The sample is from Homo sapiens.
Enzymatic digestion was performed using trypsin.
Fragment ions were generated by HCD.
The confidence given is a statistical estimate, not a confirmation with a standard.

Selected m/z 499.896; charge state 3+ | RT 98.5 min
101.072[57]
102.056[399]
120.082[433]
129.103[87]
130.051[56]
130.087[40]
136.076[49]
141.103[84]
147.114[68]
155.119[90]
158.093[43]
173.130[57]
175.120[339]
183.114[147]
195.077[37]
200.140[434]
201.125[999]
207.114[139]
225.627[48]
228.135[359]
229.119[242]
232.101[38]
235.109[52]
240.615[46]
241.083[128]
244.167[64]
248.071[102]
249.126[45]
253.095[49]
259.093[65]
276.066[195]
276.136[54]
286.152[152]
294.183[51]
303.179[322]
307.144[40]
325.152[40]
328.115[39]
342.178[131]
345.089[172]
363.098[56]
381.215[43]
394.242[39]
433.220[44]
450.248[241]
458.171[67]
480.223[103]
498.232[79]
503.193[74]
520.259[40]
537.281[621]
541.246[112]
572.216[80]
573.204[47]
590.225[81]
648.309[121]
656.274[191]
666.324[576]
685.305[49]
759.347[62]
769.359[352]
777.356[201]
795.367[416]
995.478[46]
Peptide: N[Deamidated]INC[Carbamidomethyl]SIEESFQR
Probability correct: 0.65
Alternatives: NIN[Deamidated]C[Carbamidomethyl]SIEESFQR, 0.35
From protein: Hydroxymethylglutaryl-CoA lyase, mitochondrial (HMGCL, P35914)
Species: Homo sapiens
Measured neutral mass: 1496.666 Da
Ion assignments (first sequence): 101.07 imm. Q, 102.06 imm. E, 120.08 imm. F, 158.09 y_1-NH3+, 175.12 y_1+, 200.14 internal IN-CO, 201.13 a_2+, 207.11 internal SF-CO, 225.63 y_3++, 228.14 internal IN, 229.12 b_2+, 235.11 internal SF, 241.08 internal EE-H2O, 248.07 internal C[Carbamidomethyl]S, 259.09 internal EE, 276.14 internal FQ, 286.15 y_2-NH3+, 303.18 y_2+, 325.15 b_3-H2O+, 433.22 y_3-NH3+, 450.25 y_3+, 503.19 b_4+, 520.26 y_4-NH3+, 537.28 y_4+, 572.22 b_5-H2O+, 573.20 b_5-NH3+, 590.23 b_5+, 648.31 y_5-H2O+, 666.32 y_5+, 685.31 b_6-H2O+, 777.36 y_6-H2O+, 795.37 y_6+, 995.48 y_8+